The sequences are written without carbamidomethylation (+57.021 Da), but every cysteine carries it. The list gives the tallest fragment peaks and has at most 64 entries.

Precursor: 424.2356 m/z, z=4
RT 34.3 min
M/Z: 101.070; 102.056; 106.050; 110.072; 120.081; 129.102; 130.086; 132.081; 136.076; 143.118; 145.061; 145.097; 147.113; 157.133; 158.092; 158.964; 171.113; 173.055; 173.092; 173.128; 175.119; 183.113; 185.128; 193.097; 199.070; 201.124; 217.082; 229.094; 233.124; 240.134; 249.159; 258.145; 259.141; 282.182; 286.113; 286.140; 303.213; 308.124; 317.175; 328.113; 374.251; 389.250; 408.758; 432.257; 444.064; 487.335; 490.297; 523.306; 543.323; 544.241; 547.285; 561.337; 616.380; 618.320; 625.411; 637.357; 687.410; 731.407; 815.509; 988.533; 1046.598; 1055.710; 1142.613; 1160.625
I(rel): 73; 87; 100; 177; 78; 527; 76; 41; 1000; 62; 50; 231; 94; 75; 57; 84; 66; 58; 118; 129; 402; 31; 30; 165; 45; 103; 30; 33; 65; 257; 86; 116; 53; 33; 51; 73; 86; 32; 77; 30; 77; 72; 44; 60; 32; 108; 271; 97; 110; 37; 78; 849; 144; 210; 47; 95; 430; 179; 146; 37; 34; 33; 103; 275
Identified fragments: 175.119 [y1 +R], 303.213 [y2 +K], 374.251 [y3 +A], 487.335 [y4 +I], 616.380 [y5 +E], 687.410 [y6 +A], 815.509 [y7 +K], 523.306 [y9(2+) +TE], 1160.625 [y10 +D], 637.357 [y11(2+) +I], 201.124 [b2 +LS], 258.145 [b3 +G], 158.092 [y1-NH3], 1142.613 [y10-H2O], 183.113 [b2-H2O], 240.134 [b3-H2O], 173.128 [a2], 145.061 [internal SG], 157.133 [internal IA-CO], 185.128 [internal IA], 199.070 [internal DT-H2O], 217.082 [internal DT], 308.124 [internal SGY], 102.056 [imm. E], 136.076 [imm. Y]
Proposed peptide: LSGYIDTEKAEIAKR
Conf.: 99%
Theoretical neutral mass: 1692.9046 Da
Cleavages seen: 12 of 14
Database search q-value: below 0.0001
From protein: Lon protease (lon, A0A0B7GSF2)
Residues: 547-561
Measured neutral mass: 1692.913 Da

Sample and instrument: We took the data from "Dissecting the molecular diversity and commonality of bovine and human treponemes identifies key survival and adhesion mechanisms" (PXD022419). Sample conditions: material: cell pellet. Protease for the digest: trypsin. These spectra were measured on Q Exactive.